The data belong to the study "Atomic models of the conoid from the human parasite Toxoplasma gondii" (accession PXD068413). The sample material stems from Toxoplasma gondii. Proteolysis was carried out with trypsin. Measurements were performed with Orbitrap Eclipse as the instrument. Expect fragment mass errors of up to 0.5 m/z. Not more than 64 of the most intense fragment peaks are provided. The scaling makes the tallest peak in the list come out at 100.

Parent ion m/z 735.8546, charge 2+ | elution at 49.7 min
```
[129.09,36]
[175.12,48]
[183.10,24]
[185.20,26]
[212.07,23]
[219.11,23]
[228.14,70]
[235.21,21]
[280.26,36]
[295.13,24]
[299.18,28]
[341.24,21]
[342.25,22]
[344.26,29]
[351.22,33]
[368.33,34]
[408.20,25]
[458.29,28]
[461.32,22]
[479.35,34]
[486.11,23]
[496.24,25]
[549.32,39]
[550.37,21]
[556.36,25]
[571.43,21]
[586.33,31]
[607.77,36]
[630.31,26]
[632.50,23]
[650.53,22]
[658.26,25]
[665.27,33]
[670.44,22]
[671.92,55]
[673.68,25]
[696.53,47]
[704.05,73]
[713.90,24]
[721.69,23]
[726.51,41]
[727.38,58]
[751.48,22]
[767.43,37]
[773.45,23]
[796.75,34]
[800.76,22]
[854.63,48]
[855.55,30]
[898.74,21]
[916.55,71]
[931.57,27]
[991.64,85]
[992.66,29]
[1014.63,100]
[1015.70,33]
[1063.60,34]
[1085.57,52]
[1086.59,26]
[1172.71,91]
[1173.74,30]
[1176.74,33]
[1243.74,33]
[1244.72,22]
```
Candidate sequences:
1. AGVASAC[+57.0215]SAFSSSLR (prob. 99%)
Modified residues: carbamidomethylation on C7; Chemical formula: C60H99N19O22S; Error: +0.9 ppm; Cleavages seen: 10 of 14; Protein match: Transmembrane protein (TGME49_213240, S8F5T8); Precursor neutral mass: 1469.695 Da; Order taken from the database: A1-G2, S11-L14
Fragment assignments:
* 129.09 = b2
* 175.12 = y1
* 228.14 = b3
* 299.18 = b4
* 368.33 = b5-H2O
* 549.32 = y5
* 671.92 = y13++
* 696.53 = y6
* 726.51 = precursor-H2O++
* 767.43 = y7
* 854.63 = y8
* 855.55 = y8 isotope
* 1014.63 = y9
* 1015.70 = y9 isotope
* 1085.57 = y10
* 1086.59 = y10 isotope
* 1172.71 = y11
* 1173.74 = y11 isotope
* 1243.74 = y12
* 1244.72 = y12 isotope